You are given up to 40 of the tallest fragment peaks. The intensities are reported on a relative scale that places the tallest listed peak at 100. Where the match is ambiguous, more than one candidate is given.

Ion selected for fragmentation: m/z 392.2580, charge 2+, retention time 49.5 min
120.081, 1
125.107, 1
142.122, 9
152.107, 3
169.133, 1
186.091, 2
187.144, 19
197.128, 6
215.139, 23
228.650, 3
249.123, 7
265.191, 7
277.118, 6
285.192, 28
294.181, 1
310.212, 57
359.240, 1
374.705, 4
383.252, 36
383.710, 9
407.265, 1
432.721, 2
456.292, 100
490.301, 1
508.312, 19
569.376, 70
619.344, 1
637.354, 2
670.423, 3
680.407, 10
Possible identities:
* LTLPALR (highly likely)
Elemental formula: C36H66N10O9
Explained intensity: 80%
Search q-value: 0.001
Measured neutral mass: 782.501 Da
Termini: one end was not made by the enzyme
Order not fixed by the main ion series: A5-R7
Assignments:
120.081, 1 ?
125.107, 1 ?
142.122, 9 ?
152.107, 3 ?
169.133, 1 ?
186.091, 2 ?
187.144, 19 a2
197.128, 6 b2-18
215.139, 23 b2
228.650, 3 y4^2+
249.123, 7 ?
265.191, 7 ?
277.118, 6 ?
285.192, 28 y5^2+
294.181, 1 ?
310.212, 57 b3-18
359.240, 1 y3
374.705, 4 ?
383.252, 36 p-18^2+
383.710, 9 ?
407.265, 1 b4-18
432.721, 2 ?
456.292, 100 y4
490.301, 1 ?
508.312, 19 ?
569.376, 70 y5
619.344, 1 ?
637.354, 2 ?
670.423, 3 y6
680.407, 10 ?

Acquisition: Enzymatic digestion was performed using trypsin. Fragmentation: CID; instrument: LTQ Orbitrap.